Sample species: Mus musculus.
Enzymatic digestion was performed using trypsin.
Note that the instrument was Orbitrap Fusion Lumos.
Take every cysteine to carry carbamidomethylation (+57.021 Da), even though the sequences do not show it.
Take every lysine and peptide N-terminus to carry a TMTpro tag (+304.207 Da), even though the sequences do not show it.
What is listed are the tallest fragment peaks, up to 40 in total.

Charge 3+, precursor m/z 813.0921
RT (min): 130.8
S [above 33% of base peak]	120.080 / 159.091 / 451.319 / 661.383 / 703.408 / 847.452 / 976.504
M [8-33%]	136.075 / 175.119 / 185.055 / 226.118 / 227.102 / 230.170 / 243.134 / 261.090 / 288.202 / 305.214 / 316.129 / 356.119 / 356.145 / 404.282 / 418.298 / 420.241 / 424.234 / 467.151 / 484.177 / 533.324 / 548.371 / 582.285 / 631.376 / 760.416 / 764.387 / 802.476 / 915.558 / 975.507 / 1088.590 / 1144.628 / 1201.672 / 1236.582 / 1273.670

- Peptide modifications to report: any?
  No, nothing to report.

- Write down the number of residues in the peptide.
  17 residues.

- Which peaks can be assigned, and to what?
  175.12: y1, 288.20: y2, 631.38: y5, 760.42: y6, 975.51: y8, 1088.59: y9, 1201.67: y10, 420.24: b1, 533.32: b2, 661.38: b3, 976.50: b5, 1236.58: b7, 243.13: internal EL, 261.09: internal EM, 316.13: internal WE, 159.09: immonium W, 305.21: whole tag

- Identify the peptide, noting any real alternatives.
  DLQWEMELLQSELTELR, 99%

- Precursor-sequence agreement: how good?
  The theoretical value, m/z 813.0916, yields a relative error of +0.6 ppm.

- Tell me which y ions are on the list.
  y1, y2, y5, y6, y8, y9 and y10.

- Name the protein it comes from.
  Disks large homolog 5 (Dlg5, E9Q9R9), residues 392 to 408.